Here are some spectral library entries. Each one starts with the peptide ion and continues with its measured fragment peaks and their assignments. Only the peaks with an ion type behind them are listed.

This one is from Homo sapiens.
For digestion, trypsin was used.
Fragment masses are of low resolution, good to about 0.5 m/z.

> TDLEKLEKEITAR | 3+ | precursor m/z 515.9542
175.1 49 y1
189.0 41 a2
217.1 79 b2
229.1 29 y2-NH3
347.2 63 y3
359.2 32 y6(2+)
460.2 85 y4
461.3 29 y4 isotope
480.3 23 y8(2+)
544.7 51 y9(2+)
589.2 79 y5
590.3 29 y5 isotope
600.5 27 b10(2+)
609.3 39 y10(2+)
665.4 100 y11(2+)
717.4 53 y6
722.9 49 y12(2+)
846.4 40 y7
847.4 25 y7 isotope
959.4 33 y8
960.4 24 y8 isotope
Est. probability: 99%

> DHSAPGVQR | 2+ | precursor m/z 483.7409
110.0 75 H immonium
157.1 21 y1-H2O
175.1 74 y1
225.0 39 a2
253.1 100 b2
303.2 100 y2
322.1 23 b3-H2O
340.1 29 b3
426.2 26 y8(2+)
474.7 61 precursor-H2O(2+)
556.3 72 y5
664.2 97 b7
665.2 32 b7 isotope
714.3 92 y7
715.3 31 y7 isotope
792.3 17 b8
Est. probability: 99%